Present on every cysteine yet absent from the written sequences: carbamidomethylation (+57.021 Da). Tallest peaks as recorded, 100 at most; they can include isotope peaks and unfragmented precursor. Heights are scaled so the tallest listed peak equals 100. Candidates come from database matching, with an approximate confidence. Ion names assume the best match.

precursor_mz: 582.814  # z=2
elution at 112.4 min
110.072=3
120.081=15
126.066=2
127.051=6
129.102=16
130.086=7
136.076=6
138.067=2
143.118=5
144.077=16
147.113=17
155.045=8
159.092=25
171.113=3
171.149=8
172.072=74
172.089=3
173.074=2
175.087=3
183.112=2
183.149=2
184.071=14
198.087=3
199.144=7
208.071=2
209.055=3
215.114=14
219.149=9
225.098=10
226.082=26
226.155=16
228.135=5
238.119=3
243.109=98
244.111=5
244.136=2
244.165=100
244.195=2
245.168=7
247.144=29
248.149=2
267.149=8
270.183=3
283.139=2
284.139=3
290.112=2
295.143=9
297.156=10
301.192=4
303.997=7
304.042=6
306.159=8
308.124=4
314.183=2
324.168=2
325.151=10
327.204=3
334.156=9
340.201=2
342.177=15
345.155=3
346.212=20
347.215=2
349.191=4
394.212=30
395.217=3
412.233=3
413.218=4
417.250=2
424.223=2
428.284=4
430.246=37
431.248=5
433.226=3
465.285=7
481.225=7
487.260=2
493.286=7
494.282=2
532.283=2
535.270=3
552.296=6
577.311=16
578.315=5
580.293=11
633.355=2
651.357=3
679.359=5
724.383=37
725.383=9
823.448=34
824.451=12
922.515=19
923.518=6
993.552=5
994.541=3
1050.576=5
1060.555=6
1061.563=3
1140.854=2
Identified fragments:
y1 147.113
y2 244.165
y3 430.246
y4 577.311
y5 724.383
y6 823.448
y6^2+ 412.233
y7 922.515
y8 993.552
y9 1050.576
b2 172.072
b3 243.109
b4 342.177
y1-H2O 129.102
y1-NH3 130.086
y2-H2O 226.155
y3-NH3 413.218
b2-NH3 155.045
b3-H2O 225.098
b3-NH3 226.082
b4-H2O 324.168
b4-NH3 325.151
b5-NH3 424.223
a2 144.077
a3 215.114
a4 314.183
internal AV-CO 143.118
internal AV 171.113
internal VV-CO 171.149
internal VV 199.144
internal VF-CO 219.149
internal GAV 228.135
internal VF 247.144
internal FF-CO 267.149
internal AVV 270.183
internal WP 284.139
internal FF 295.143
internal FW-CO 306.159
internal GAVV 327.204
internal FW 334.156
internal VVF 346.212
internal VFF 394.212
internal AVVF 417.250
internal FFW 481.225
internal VFFW 580.293
imm. F 120.081
imm. W 159.092
b2 13C 173.074
b3 13C 244.111
y2 13C 245.168
internal VF 13C 248.149
internal VVF 13C 347.215
internal VFF 13C 395.217
y3 13C 431.248
y4 13C 578.315
y5 13C 725.383
y6 13C 824.451
y7 13C 923.518
Rank 1: NGAVVFFWPK [0.99]
PTMs: none; Chemical formula: C59H81N13O12; Theoretical neutral mass: 1163.6128 Da; Intensity explained: 84%; Bond coverage: 9 of 9; Protein: 26 kDa antigen (ahpC, A0AAI8QGK0); Protein positions: 34-43; Protein's organism: Helicobacter cinaedi; Precursor neutral mass: 1163.613 Da; Residues whose order the peaks leave open: none

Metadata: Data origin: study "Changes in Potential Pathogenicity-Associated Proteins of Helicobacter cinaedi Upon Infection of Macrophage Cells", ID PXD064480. Taxon: Helicobacter cinaedi CCUG 18818 = ATCC BAA-847. Proteome of Helicobacter cinaedi strain BAA-847 was profiled under standard culture conditions and after 24 h infection of M1-type macrophages derived from donor blood, to find proteins linked to pathogenicity and foam cell formation. The sample: strain: ATCC BAA-847. The protein sample was treated with trypsin for digestion. The instrument used was Q Exactive HF.